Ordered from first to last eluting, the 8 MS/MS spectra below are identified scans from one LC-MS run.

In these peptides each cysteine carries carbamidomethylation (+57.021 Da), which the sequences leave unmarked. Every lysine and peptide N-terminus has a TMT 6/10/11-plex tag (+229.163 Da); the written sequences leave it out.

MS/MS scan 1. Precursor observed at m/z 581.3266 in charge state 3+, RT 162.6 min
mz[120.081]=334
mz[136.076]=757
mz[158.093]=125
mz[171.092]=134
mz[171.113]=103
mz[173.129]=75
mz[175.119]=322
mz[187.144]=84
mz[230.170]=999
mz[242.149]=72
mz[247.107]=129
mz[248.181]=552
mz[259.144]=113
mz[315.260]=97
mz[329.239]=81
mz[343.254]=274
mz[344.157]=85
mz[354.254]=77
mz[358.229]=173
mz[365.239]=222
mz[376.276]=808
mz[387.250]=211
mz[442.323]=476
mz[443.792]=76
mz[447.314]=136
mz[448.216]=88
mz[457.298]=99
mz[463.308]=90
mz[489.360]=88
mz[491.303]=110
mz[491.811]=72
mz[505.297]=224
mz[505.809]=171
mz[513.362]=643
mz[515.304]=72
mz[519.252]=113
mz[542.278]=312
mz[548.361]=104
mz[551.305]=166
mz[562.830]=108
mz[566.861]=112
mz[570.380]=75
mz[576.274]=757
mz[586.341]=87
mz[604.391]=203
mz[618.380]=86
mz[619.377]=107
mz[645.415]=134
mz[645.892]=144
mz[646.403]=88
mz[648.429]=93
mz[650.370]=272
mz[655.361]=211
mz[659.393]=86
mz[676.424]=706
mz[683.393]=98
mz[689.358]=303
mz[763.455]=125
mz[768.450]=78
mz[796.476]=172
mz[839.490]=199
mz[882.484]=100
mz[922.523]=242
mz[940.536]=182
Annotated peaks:
  175.119 y1
  448.216 y4
  519.252 y5
  576.274 y6
  689.358 y7
  343.254 b1
  442.323 b2
  513.362 b3
  676.424 b4
  839.490 b5
  940.536 b6
  158.093 y1-NH3
  344.157 y3-NH3
  922.523 b6-H2O
  315.260 a1
  648.429 a4
  242.149 int(IGA)
  136.076 Imm-Y
  230.170 whole tag
Plausible peptides:
1. LVAYYTLIGASGQ(deam)R, probability 98%
Modifications: deamidation on Q13 | Elemental formula: C77[13C]4H129N18[15N]O23 | Protein's organism: Homo sapiens | Residues the ladder does not order: S11-Q13

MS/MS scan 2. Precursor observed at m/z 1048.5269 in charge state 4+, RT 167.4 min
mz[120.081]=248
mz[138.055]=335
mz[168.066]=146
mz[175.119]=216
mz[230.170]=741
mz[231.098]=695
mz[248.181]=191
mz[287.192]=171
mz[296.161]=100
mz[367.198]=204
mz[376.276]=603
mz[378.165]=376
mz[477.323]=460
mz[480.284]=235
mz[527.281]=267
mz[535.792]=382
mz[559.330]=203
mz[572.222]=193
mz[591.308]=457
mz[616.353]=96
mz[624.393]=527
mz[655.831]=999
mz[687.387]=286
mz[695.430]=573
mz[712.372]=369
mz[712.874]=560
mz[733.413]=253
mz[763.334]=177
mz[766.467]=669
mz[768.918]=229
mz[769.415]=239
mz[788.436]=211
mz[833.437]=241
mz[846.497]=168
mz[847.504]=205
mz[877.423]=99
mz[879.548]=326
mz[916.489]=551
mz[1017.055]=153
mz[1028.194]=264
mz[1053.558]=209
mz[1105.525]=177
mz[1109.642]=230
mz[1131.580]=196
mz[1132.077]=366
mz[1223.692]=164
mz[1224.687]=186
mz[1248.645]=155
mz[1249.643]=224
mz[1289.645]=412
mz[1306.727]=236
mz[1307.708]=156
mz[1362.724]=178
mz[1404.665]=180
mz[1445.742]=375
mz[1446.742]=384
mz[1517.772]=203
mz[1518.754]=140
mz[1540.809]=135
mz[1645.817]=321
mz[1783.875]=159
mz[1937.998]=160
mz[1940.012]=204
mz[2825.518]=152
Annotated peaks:
  175.119 y1
  763.334 y6
  1105.525 y9
  1289.645 y11
  1404.665 y12
  1517.772 y13
  1645.817 y15
  1131.580 y21++
  559.330 b3
  616.353 b4
  687.387 b5
  788.436 b6
  916.489 b7
  1053.558 b8
  527.281 b8++
  591.308 b9++
  655.831 b10++
  712.372 b11++
  768.918 b12++
  833.437 b13++
  296.161 int(PPT)
  367.198 int(PPTA)
  480.284 int(PPTAL)
  230.170 whole tag
  712.874 b11++ 13C
  769.415 b12++ 13C
  1132.077 y21++ 13C
Plausible peptides:
1. TVEGATQHQELLETCPPTALHGALDALTQLGNCAWR via the M+3 peak, probability 99%
Modifications: only the fixed ones | Elemental formula: C177[13C]4H288N51[15N]O58S2 | Protein's organism: Homo sapiens | Residues the ladder does not order: T1-E3, T14-C15, P16-H21, G22-A23, A26-L27, T28-L30, G31-W35

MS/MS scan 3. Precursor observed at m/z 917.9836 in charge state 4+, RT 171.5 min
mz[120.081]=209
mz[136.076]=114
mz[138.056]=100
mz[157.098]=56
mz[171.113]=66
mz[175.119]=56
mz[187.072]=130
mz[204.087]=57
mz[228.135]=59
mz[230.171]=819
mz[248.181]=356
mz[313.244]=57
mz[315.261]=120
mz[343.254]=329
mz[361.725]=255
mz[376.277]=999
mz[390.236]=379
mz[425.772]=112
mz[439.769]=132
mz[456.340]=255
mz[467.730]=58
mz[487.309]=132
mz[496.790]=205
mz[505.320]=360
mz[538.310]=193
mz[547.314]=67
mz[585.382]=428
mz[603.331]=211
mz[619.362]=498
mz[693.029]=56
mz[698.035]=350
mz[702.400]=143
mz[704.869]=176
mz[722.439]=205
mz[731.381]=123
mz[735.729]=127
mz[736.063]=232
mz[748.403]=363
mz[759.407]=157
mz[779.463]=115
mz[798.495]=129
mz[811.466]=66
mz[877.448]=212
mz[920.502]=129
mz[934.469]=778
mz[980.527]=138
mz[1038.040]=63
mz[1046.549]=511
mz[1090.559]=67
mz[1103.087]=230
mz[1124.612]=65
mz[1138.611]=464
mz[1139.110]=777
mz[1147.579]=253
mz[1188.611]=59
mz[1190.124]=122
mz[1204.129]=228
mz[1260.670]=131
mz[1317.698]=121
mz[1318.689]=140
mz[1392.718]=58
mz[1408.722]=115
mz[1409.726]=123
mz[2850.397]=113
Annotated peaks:
  376.277 y1
  505.320 y2
  619.362 y3
  748.403 y4
  877.448 y5
  934.469 y6
  1090.559 y8
  1147.579 y9
  1260.670 y10
  343.254 b1
  456.340 b2
  585.382 b3
  722.439 b4
  361.725 b4++
  779.463 b5
  390.236 b5++
  439.769 b6++
  496.790 b7++
  547.314 b8++
  1408.722 b11
  704.869 b11++
  1046.549 b17++
  698.035 b17+++
  1103.087 b18++
  735.729 b18+++
  1138.611 b19++
  759.407 b19+++
  1204.129 b20++
  1317.698 b23++
  487.309 y2-H2O
  731.381 y4-NH3
  538.310 b8-H2O++
  1038.040 b17-NH3++
  315.261 a1
  157.098 int(GV)
  171.113 int(LG)
  187.072 int(EG)
  228.135 int(LGG)
  230.171 whole tag
  736.063 b18+++ 13C
  1139.110 b19++ 13C
  1409.726 b11 13C
Plausible peptides:
1. LIEHGVNTAEDLVREGEIAMLGGVGEENEK via the M+2 peak, probability 99%
Modifications: only the fixed ones | Elemental formula: C151[13C]8H262N40[15N]2O54S | Protein's organism: Homo sapiens | Residues the ladder does not order: A9-D11, L12-E17

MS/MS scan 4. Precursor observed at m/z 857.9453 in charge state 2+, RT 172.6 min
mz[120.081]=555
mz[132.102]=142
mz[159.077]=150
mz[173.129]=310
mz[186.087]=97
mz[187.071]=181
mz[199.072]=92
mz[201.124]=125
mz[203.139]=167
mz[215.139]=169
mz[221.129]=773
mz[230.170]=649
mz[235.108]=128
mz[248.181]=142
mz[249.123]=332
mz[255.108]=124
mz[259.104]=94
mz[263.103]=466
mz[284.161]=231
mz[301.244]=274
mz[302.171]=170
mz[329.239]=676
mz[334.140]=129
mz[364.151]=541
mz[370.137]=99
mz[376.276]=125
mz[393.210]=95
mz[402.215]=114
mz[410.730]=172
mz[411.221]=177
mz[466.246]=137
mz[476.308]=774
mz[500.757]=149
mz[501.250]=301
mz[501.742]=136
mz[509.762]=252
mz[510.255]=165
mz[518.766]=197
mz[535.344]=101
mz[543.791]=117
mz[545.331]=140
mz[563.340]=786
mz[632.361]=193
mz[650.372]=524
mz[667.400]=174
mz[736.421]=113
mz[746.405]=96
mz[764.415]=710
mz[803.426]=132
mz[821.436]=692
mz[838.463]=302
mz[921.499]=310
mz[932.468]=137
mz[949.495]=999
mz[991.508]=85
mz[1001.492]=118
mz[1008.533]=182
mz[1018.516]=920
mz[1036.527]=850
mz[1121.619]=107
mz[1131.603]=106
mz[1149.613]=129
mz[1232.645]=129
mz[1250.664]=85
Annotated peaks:
  132.102 y1
  203.139 y2
  329.239 b1
  476.308 b2
  563.340 b3
  650.372 b4
  764.415 b5
  821.436 b6
  949.495 b7
  1036.527 b8
  1149.613 b9
  1250.664 b10
  545.331 b3-H2O
  632.361 b4-H2O
  746.405 b5-H2O
  803.426 b6-H2O
  932.468 b7-NH3
  1018.516 b8-H2O
  1131.603 b9-H2O
  1232.645 b10-H2O
  301.244 a1
  535.344 a3
  736.421 a5
  921.499 a7
  1008.533 a8
  1121.619 a9
  159.077 int(DA-CO)
  173.129 int(SI-CO)
  186.087 int(GQ)
  187.071 int(DA)
  201.124 int(SI)
  215.139 int(IT)
  221.129 int(TF-CO)
  235.108 int(FS)
  249.123 int(TF)
  259.104 int(SNG)
  263.103 int(FD)
  284.161 int(SIT-H2O)
  302.171 int(SIT)
  334.140 int(FDA)
  364.151 int(TFD)
  120.081 Imm-F
  230.170 whole tag
Plausible peptides:
1. VFSSNGQSITFDAI, probability 99%
Modifications: only the fixed ones | Elemental formula: C74[13C]4H120N17[15N]O25 | Specificity: one end was not made by the enzyme | Residues the ladder does not order: F11-D12

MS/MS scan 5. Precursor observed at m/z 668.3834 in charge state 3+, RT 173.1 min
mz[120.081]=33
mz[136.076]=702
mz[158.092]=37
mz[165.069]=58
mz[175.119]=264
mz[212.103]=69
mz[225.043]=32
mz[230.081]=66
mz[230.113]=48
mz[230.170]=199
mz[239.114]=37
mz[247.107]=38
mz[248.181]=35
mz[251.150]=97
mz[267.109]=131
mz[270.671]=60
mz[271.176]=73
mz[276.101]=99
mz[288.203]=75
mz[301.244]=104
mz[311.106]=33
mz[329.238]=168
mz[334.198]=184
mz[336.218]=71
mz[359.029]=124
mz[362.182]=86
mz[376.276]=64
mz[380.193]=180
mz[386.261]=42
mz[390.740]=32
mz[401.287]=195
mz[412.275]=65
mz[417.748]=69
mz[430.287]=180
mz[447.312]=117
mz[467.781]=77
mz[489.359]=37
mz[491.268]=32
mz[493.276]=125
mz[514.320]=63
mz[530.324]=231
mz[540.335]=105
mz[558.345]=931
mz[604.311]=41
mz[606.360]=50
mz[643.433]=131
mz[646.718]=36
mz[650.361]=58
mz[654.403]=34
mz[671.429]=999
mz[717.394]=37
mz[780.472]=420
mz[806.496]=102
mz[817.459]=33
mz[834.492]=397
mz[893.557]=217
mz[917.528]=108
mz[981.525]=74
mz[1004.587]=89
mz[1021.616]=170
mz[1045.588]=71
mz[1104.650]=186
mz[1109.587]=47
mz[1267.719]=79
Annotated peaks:
  175.119 y1
  288.203 y2
  401.287 y3
  530.324 y4
  334.198 y5++
  780.472 y6
  390.740 y6++
  893.557 y7
  1021.616 y8
  329.238 b1
  430.287 b2
  558.345 b3
  671.429 b4
  834.492 b5
  981.525 b6
  1109.587 b7
  158.092 y1-NH3
  271.176 y2-NH3
  650.361 y5-NH3
  1004.587 y8-NH3
  1104.650 y9-CH4SO
  1267.719 y10-CH4SO
  412.275 b2-H2O
  540.335 b3-H2O
  654.403 b4-NH3
  817.459 b5-NH3
  917.528 b6-CH4SO
  1045.588 b7-CH4SO
  301.244 a1
  643.433 a4
  806.496 a5
  646.718 precursor-CH4SO+++
  212.103 int(TQ-H2O)
  230.113 int(TQ)
  239.114 int(HE-CO)
  251.150 int(LH)
  267.109 int(HE)
  276.101 int(M(ox)Q)
  311.106 int(YM(ox))
  362.182 int(LHE-H2O)
  380.193 int(LHE)
  493.276 int(LLHE)
  136.076 Imm-Y
  230.170 whole tag
Plausible peptides:
1. VTQLYM(ox)QLLHEIIR via the M+1 peak, probability 99%
Modifications: oxidation on M6 | Elemental formula: C88[13C]4H153N22[15N]O24S | Residues the ladder does not order: none

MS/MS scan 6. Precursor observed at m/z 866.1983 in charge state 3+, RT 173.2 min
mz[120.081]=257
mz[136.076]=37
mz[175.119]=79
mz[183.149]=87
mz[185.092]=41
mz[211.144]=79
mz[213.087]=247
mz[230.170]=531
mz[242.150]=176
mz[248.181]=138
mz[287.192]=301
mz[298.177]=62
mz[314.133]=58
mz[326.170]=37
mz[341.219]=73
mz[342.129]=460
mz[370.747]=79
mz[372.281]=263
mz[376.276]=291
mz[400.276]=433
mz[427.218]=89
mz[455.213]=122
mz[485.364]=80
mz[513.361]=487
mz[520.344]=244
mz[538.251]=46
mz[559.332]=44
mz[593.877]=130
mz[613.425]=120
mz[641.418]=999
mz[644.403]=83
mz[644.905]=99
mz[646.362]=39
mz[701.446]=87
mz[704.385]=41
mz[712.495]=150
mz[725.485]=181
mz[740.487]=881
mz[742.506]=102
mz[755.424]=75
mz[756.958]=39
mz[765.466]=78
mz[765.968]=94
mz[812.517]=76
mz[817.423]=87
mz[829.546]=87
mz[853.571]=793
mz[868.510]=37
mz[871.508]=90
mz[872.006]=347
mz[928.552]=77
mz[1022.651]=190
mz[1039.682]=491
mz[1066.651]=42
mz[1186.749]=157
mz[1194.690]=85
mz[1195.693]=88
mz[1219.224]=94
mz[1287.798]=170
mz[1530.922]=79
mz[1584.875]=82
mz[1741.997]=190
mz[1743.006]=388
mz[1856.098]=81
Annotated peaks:
  376.276 y1
  829.546 y5
  1039.682 y7
  520.344 y7++
  1186.749 y8
  593.877 y8++
  1287.798 y9
  644.403 y9++
  765.466 y11++
  1741.997 y13
  871.508 y13++
  287.192 b1
  400.276 b2
  513.361 b3
  641.418 b4
  740.487 b5
  853.571 b6
  1194.690 b9
  725.485 y4-NH3
  812.517 y5-NH3
  1022.651 y7-NH3
  756.958 y11-NH3++
  372.281 a2
  485.364 a3
  613.425 a4
  712.495 a5
  183.149 int(LP-CO)
  185.092 int(SP)
  211.144 int(LP)
  213.087 int(PD)
  242.150 int(LQ)
  298.177 int(PLS)
  326.170 int(LPD)
  341.219 int(LQV)
  342.129 int(PDE)
  455.213 int(LPDE)
  120.081 Imm-F
  230.170 whole tag
  644.905 y9++ 13C
  765.968 y11++ 13C
  872.006 y13++ 13C
  1195.693 b9 13C
  1743.006 y13 13C
Plausible peptides:
1. GILQVLPDEITFPLSPLRK via the M+2 peak, probability 99%
Modifications: only the fixed ones | Elemental formula: C116[13C]8H206N26[15N]2O31 | Protein's organism: Homo sapiens | Residues the ladder does not order: P7-D8, P13-L14, S15-R18

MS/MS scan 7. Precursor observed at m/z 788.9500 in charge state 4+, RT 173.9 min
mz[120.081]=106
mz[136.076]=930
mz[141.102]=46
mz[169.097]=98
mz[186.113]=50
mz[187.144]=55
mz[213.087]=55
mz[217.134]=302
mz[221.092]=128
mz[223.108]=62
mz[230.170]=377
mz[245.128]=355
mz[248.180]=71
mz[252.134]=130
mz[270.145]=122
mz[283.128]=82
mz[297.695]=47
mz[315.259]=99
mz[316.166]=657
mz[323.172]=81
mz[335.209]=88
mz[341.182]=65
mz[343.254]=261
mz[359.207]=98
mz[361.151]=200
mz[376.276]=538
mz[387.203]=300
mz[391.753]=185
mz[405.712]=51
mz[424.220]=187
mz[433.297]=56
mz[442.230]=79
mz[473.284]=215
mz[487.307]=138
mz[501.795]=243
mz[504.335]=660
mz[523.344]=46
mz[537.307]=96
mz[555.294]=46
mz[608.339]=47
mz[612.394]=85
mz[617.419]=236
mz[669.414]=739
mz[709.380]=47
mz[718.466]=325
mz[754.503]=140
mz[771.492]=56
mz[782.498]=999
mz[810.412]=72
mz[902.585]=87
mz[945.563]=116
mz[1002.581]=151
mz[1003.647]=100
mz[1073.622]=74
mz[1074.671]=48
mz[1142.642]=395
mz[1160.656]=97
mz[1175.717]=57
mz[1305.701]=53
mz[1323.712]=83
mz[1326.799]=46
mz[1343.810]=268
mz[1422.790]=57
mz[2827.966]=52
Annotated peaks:
  376.276 y1
  504.335 y2
  617.419 y3
  718.466 y4
  902.585 y6
  1074.671 y8
  1175.717 y9
  1343.810 y11
  343.254 b1
  612.394 b4
  669.414 b5
  782.498 b6
  945.563 b7
  1002.581 b8
  1073.622 b9
  1160.656 b10
  1323.712 b11
  1422.790 b12
  487.307 y2-NH3
  771.492 y5-H2O
  523.344 b3-H2O
  1142.642 b10-H2O
  1305.701 b11-H2O
  315.259 a1
  754.503 a6
  141.102 int(AP-CO)
  169.097 int(AP)
  217.134 int(PF-CO)
  221.092 int(YG)
  245.128 int(PF)
  252.134 int(PTA-H2O)
  270.145 int(PTA)
  316.166 int(PFA)
  341.182 int(APAT)
  387.203 int(PFAA)
  442.230 int(PATAT)
  555.294 int(PFAAPA)
  120.081 Imm-F
  136.076 Imm-Y
  230.170 whole tag
Plausible peptides:
1. IPTAGIYGASYVPFAAPATATIATLQK via the M+1 peak, probability 99%
Modifications: only the fixed ones | Elemental formula: C142[13C]8H237N31[15N]2O40 | Protein's organism: Homo sapiens | Residues the ladder does not order: P2-A4, P13-A16, P17-A18, A20-T21, I22-A23

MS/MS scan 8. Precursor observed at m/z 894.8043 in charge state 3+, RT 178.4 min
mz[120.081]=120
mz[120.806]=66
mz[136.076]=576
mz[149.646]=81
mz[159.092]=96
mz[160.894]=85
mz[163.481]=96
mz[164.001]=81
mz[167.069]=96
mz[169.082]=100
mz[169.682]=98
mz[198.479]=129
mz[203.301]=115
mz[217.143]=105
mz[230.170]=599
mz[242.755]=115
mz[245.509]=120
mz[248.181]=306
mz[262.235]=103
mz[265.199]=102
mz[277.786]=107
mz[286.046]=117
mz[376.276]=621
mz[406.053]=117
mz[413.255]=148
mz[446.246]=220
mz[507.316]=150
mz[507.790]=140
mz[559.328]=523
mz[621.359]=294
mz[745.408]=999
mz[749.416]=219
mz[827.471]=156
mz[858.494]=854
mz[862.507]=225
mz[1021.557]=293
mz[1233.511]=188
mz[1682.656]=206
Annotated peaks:
  376.276 y1
  507.316 y2
  621.359 y3
  749.416 y4
  862.507 y5
  446.246 b2
  559.328 b3
  745.408 b4
  858.494 b5
  1021.557 b6
  413.255 int(LWI)
  136.076 Imm-Y
  159.092 Imm-W
  230.170 whole tag
Plausible peptides:
1. SELWIYLQDADQQLQNMK via the M+1 peak, probability 95%
Modifications: only the fixed ones | Elemental formula: C114[13C]8H191N27[15N]2O36S | Protein's organism: Homo sapiens | Residues the ladder does not order: S1-E2, L7-Q13

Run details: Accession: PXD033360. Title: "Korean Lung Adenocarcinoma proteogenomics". The origin of the sample is Homo sapiens. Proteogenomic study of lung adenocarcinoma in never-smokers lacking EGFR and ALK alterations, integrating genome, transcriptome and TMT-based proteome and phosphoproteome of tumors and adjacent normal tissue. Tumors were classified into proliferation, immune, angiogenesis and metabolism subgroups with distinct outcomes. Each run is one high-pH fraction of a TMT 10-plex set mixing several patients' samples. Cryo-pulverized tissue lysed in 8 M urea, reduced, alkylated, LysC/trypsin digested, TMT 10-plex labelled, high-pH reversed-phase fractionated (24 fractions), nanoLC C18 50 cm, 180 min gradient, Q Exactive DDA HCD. Sample conditions: material: lung tissue; clinical group: never-smoker lung adenocarcinoma without EGFR or ALK alteration; extract: tryptic peptides, high-pH reversed-phase fraction, global proteome; fraction: 3. For digestion, trypsin was used. Run on Q Exactive, fragmented with HCD.